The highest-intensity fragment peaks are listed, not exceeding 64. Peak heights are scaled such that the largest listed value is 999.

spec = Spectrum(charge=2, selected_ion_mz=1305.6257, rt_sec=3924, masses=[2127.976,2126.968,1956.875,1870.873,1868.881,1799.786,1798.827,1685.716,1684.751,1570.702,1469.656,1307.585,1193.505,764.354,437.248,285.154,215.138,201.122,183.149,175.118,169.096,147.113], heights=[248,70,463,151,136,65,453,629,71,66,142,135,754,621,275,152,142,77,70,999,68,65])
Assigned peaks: 175.12 y1; 437.25 y3; 764.35 y6; 1193.51 y10; 1469.66 y12; 1570.70 y13; 1685.72 y14; 1798.83 y15; 1956.88 y17; 2126.97 y19; 285.15 b4; 201.12 LS internal
Top hit: GGAVAQGLSAIN(deam)TYIGENEPDDYVR, 85%
Modifications: deamidation on N12
Theoretical neutral mass: 2609.2245 Da
Error: +4.7 ppm
Share of listed intensity explained: 80%
Observed mass: 2609.237 Da
Order not fixed by the main ion series: G1-V4, A5-Q6, G7-L8, S9-A10, Y14-I15, G16-E19, P20-D22, Y23-V24

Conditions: Proteolysis: trypsin. The mass spectrometer was Q Exactive HF.